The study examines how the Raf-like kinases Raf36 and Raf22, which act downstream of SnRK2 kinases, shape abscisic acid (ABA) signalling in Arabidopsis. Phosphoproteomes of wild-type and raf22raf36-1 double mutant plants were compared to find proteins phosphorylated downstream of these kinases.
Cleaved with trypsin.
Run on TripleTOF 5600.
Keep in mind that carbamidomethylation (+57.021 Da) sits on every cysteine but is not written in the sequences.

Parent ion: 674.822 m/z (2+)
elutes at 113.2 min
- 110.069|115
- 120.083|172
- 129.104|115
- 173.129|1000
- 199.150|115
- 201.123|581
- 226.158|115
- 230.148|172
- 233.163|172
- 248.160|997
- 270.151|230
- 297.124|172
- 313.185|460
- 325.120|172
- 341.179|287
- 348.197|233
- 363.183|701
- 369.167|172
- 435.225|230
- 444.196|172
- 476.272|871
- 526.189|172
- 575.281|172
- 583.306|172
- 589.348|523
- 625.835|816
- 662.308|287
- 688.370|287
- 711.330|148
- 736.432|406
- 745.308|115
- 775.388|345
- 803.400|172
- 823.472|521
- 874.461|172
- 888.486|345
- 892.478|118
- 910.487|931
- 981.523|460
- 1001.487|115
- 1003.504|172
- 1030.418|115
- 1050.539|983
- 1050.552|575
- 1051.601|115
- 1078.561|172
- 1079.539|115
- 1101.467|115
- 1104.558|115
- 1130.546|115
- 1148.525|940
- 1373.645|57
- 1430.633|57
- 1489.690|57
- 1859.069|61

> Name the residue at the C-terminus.
Lysine, K.

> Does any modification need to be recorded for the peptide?
Yes, this peptide carries phosphorylation on S3.

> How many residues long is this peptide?
Peptide length = 12 residues.

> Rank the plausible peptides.
SLS[Phospho]ASSFLIDTK (0.99)

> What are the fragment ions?
m/z 248.160: y_2+
m/z 363.183: y_3+
m/z 476.272: y_4+
m/z 589.348: y_5+
m/z 736.432: y_6+
m/z 910.487: y_8+
m/z 981.523: y_9+
m/z 1148.525: y_10+
m/z 201.123: b_2+
m/z 526.189: b_5+
m/z 1101.467: b_10+
m/z 129.104: y_1-H2O+
m/z 230.148: y_2-H2O+
m/z 892.478: y_8-H2O+
m/z 1050.552: y_10-H3PO4+
m/z 341.179: b_4-H3PO4+
m/z 662.308: b_7-H3PO4+
m/z 775.388: b_8-H3PO4+
m/z 888.486: b_9-H3PO4+
m/z 1003.504: b_10-H3PO4+
m/z 1104.558: b_11-H3PO4+
m/z 173.129: a_2+
m/z 625.835: p-H3PO4++
m/z 435.225: SSFL internal
m/z 120.083: imm(F)

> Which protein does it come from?
6-phosphofructo-2-kinase/fructose-2,6-bisphosphatase (FKFBP, Q9MB58), residues 301 to 312; number of other genes with the same peptide: 2.

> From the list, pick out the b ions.
b2, b5 and b10.

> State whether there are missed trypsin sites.
No missed sites.